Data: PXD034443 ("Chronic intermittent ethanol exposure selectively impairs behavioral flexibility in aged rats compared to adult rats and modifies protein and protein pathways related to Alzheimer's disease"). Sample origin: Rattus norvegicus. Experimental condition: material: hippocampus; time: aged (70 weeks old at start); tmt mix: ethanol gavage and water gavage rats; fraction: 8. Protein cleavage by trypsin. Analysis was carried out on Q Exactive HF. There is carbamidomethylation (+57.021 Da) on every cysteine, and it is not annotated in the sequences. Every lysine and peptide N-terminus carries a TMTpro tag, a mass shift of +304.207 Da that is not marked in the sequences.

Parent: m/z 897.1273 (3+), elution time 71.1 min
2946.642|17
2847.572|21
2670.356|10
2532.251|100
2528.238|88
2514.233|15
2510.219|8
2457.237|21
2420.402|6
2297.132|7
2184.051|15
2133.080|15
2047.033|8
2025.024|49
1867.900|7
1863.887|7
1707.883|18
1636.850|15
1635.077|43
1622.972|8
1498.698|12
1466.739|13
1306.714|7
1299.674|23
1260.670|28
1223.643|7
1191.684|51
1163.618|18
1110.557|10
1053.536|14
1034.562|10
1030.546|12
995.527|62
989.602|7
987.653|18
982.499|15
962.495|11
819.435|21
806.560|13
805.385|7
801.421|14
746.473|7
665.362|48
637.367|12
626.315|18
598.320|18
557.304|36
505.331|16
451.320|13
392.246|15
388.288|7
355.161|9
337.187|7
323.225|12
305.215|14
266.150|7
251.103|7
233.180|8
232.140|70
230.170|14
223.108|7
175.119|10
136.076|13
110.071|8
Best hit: SLCPGYAGLCDAMKPIDGR
Assignment confidence: 99%
PTMs: only the fixed ones
Elemental formula: C103[13C]14H191N27[15N]4O34S3
Monoisotopic mass: 2688.3683 Da
Mass error: -3.1 ppm
Share of listed intensity explained: 41%
Cleavages seen: 14 of 18
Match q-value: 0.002
Species: Rattus norvegicus
Precursor neutral mass: 2688.360 Da
Peptide ends: one end was not made by the enzyme
Residues the ladder does not order: P4-G5, A12-M13, P15-D17
Marked peaks: 175.12 is y1, 232.14 is y2, 557.30 is y5, 989.60 is y6, 1191.68 is y8, 1306.71 is y9, 1466.74 is y10, 1636.85 is y12, 1707.88 is y13, 2025.02 is y16, 392.25 is b1, 505.33 is b2, 665.36 is b3, 819.44 is b5, 982.50 is b6, 1053.54 is b7, 1110.56 is b8, 1223.64 is b9, 1498.70 is b11, 2133.08 is b14, 801.42 is b5-H2O, 637.37 is a3, 136.08 is immonium Y, 305.22 is cleaved tag